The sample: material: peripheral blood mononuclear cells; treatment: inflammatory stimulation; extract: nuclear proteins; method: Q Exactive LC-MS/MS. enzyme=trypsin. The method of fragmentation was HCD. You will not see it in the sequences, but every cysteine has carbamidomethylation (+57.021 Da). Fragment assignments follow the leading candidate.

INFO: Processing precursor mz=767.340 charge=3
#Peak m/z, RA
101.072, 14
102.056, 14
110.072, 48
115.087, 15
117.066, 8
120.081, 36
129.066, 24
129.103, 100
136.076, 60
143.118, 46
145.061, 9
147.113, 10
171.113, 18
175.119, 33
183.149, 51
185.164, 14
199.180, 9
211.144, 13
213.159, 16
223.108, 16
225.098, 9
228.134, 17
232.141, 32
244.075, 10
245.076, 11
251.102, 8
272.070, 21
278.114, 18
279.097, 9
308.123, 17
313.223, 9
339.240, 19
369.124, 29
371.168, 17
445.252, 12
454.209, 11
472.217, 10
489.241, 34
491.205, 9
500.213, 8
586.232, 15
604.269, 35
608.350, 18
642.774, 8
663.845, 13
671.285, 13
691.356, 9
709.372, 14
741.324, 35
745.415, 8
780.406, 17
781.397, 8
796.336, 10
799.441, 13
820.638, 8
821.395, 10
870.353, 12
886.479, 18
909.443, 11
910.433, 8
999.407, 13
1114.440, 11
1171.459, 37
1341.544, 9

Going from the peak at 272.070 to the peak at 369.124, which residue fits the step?
Between the peaks lies a gap of 97.054, matching proline (P), for which the residue mass is 97.053.

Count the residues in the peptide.
Peptide length = 20 residues.

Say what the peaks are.
175.119  y1
232.141  y2
489.241  y4
604.269  y5
741.324  y6
371.168  y6++
870.353  y7
999.407  y8
500.213  y8++
1114.440  y9
1171.459  y10
586.232  y10++
642.774  y11++
1341.544  y12
671.285  y12++
796.336  y14++
272.070  b2
369.124  b3
709.372  b6
472.217  y4-NH3
491.205  y8-H2O++
691.356  b6-H2O
244.075  a2
143.118  int(GI-CO)
171.113  int(GI)
183.149  int(PL-CO)
211.144  int(PL)
223.108  int(SY-CO)
228.134  int(GIG)
245.076  int(DE)
251.102  int(SY)
308.123  int(SYG)
339.240  int(PLK)
101.072  Imm-Q
102.056  Imm-E
110.072  Imm-H
136.076  Imm-Y

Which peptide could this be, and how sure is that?
1. [-17.0265]-QCPLKVSYGIGDEEHDQEGR (90%)